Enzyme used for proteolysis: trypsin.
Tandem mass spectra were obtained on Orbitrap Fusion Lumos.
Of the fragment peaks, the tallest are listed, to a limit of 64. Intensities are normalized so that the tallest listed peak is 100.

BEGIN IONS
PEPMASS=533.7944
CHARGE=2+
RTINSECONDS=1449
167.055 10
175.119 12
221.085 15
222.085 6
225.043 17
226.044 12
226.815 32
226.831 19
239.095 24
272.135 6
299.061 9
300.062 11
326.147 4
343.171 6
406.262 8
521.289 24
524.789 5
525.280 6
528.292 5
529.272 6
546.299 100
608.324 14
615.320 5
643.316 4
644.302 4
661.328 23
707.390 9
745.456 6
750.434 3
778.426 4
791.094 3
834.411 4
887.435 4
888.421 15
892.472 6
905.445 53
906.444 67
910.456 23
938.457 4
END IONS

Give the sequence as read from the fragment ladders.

The neutral mass is 1065.574 Da for the 2+ precursor at m/z 533.7944.

From the C-terminus, the y series, with water plus one proton (19.018) as its origin:
y1 175.119: +156.101 = R
y? 546.299: +371.180 = a gap of unknown composition
y? 661.328: +115.029 = D
From the final y ion to the whole peptide (MH+): 405.25 = T with the terminal +304.21

b ladder from the N-terminus, baseline proton = 1.007:
b1 406.262: +405.255 = T with the terminal +304.21
b2 521.289: +115.027 = D
b3 608.324: +87.035 = S
b4 707.390: +99.066 = V
b5 778.426: +71.036 = A
b6 892.472: +114.046 = N
Gap from the last b ion to MH+ - H2O: 156.10 = R

This spectrum was matched to (+304.21)-TDSVANR, which has a computed mass of 1065.574 Da.

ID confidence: 0.99
Annotation: 175.119: y1+, 546.299: y5+, 661.328: y6+, 406.262: b1+, 521.289: b2+, 608.324: b3+, 707.390: b4+, 778.426: b5+, 892.472: b6+, 272.135: y2-NH3+, 343.171: y3-NH3+, 528.292: y5-H2O+, 529.272: y5-NH3+, 643.316: y6-H2O+, 644.302: y6-NH3+, 750.434: a5+, 524.789: precursor-H2O++, 525.280: precursor-NH3++